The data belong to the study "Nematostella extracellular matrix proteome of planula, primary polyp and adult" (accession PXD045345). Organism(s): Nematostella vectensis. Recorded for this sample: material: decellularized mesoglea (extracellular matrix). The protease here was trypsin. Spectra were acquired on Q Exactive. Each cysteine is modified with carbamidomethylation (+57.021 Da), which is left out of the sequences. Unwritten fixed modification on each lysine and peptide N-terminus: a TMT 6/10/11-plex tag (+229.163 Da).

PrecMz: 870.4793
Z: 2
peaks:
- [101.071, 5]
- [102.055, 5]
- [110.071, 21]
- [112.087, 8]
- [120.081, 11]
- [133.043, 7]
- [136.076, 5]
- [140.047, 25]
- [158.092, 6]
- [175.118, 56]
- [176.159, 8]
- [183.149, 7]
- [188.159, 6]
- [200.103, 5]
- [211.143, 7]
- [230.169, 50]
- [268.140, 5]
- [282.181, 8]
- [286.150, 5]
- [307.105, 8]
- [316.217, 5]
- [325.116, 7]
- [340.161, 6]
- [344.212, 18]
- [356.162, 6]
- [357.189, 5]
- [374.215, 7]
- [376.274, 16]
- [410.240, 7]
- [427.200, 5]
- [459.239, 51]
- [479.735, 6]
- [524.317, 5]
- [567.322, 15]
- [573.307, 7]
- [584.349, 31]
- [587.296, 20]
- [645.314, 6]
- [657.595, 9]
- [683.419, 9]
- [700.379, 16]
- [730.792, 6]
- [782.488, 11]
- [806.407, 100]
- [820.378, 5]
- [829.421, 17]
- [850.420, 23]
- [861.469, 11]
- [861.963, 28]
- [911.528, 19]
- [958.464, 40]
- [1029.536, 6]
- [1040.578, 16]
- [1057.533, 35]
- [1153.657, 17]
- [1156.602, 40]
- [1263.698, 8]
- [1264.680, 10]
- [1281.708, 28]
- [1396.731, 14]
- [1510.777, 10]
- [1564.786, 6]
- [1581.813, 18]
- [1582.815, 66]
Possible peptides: {"NDQLEEVVPLAQR": "99%"}
Modified residues: only the fixed ones
Calculated monoisotopic mass: 1738.9417 Da
Precursor error: +1.4 ppm
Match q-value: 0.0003
Species: Nematostella vectensis
Precursor neutral mass: 1738.944 Da
What each peak is:
- y1, 175.12
- y3, 374.22
- y5, 584.35
- y6, 683.42
- y7, 782.49
- y8, 911.53
- y9, 1040.58
- y10, 1153.66
- y11, 1281.71
- y12, 1396.73
- b1, 344.21
- b2, 459.24
- b3, 587.30
- b4, 700.38
- b5, 829.42
- b6, 958.46
- b7, 1057.53
- b8, 1156.60
- y1-NH3, 158.09
- y2-NH3, 286.15
- y3-NH3, 357.19
- y5-NH3, 567.32
- y11-H2O, 1263.70
- y11-NH3, 1264.68
- a1, 316.22
- a7, 1029.54
- prec-H2O 2+, 861.47
- prec-NH3 2+, 861.96
- int PL-CO, 183.15
- int AQ, 200.10
- int PL, 211.14
- int PLA, 282.18
- int PLAQ, 410.24
- imm. Q, 101.07
- imm. E, 102.06
- imm. R-NH3, 112.09
- whole tag, 230.17